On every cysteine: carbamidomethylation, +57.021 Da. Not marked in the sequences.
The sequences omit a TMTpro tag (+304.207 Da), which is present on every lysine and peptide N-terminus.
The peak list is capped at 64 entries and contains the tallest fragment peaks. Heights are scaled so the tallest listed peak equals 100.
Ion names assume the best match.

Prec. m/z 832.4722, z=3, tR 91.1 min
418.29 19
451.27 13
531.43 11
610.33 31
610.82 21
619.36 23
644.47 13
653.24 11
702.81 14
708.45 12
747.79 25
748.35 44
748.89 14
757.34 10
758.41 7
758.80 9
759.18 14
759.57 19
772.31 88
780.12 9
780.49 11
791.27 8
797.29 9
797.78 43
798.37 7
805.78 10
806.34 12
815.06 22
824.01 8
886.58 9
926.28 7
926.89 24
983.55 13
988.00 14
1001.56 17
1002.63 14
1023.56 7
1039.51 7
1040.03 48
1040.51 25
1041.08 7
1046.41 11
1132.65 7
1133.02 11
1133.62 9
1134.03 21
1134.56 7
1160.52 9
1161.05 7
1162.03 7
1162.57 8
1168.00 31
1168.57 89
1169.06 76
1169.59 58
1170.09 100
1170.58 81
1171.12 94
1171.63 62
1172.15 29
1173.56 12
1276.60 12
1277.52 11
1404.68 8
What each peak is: 451.27 y1, 708.45 y4, 610.33 y8^2+, 748.35 y10^2+, 805.78 y11^2+, 926.89 y13^2+, 1040.03 y15^2+, 418.29 b1, 531.43 b2, 644.47 b3, 886.58 b5, 1001.56 b6, 1276.60 b8, 988.00 b14^2+, 1133.62 a7, 1002.63 b6 13C, 1277.52 b8 13C
Best match: LLLLEDCDELIRGEAK
Estimated confidence: good, 90%
Elemental formula: C97[13C]14H189N23[15N]4O34S
Calculated mass: 2494.3962 Da
Precursor error: -0.6 ppm
Share of listed intensity explained: 21%
Cleavages seen: 9 of 15
Species: Streptomyces formicae
Neutral mass: 2494.395 Da
Stretches of unproven order: L4-E5, C7-D8, E9-R12, G13-E14

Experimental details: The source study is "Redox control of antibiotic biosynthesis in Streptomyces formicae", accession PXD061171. The specimen is from Streptomyces formicae. Conditions of this sample: material: whole-cell biomass; medium: SFM agar; time: 5 days growth. The digest was prepared with trypsin. Tandem mass spectra were obtained on Orbitrap Eclipse by means of CID fragmentation. Expect fragment mass errors of up to 0.5 m/z.